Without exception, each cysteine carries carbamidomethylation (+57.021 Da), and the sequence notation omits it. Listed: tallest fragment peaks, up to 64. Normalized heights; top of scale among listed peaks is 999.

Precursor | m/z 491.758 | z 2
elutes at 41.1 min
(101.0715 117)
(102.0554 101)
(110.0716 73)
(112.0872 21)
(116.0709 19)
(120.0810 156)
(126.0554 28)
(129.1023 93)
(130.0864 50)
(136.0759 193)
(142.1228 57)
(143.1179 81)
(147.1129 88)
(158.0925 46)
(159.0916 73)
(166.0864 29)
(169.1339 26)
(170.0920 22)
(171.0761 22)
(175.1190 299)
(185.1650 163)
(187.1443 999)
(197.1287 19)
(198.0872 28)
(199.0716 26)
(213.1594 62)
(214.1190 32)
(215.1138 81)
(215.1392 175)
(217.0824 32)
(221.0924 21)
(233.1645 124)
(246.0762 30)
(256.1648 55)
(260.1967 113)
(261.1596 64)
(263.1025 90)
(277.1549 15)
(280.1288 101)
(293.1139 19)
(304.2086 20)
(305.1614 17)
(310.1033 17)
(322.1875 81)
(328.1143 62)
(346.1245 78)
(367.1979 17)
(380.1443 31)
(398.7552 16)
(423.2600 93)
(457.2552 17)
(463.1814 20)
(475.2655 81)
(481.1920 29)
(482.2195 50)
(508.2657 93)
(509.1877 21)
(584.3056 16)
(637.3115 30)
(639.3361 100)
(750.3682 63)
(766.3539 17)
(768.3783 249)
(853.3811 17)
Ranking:
#1 TLESEYLK, secure
Chemical formula: C44H71N9O16; Backbone bonds with an ion: 5 of 7; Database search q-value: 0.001; Protein match: Basement membrane-specific heparan sulfate proteoglycan core protein (HSPG2, P98160); Position in protein: 118-125; Species: Homo sapiens; Measured neutral mass: 981.501 Da; Stretches of unproven order: T1-L2, S4-E5
Annotation: y1 147.1129, y2 260.1967, y3 423.2600, y5 639.3361, y6 768.3783, b2 215.1392, y1-H2O 129.1023, y1-NH3 130.0864, y6-H2O 750.3682, b2-H2O 197.1287, a2 187.1443, internal ES-H2O 199.0716, internal ES 217.0824, internal YL 277.1549, internal EY 293.1139, internal ESE-H2O 328.1143, internal ESE 346.1245, internal SEY 380.1443, internal ESEY 509.1877, immonium E 102.0554, immonium Y 136.0759

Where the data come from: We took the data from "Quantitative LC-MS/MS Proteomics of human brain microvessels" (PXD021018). This one is from Homo sapiens. Label-free quantitative proteomics of microvessels isolated from human brain samples to measure drug-metabolizing enzymes, transporters and other proteins for use in physiologically based pharmacokinetic models. The samples are individual donor brains. Sample conditions: material: brain microvessels; extract: tryptic peptides (FASP). The enzyme used for digestion was trypsin. The spectra come from Q Exactive HF, and fragmentation was by HCD.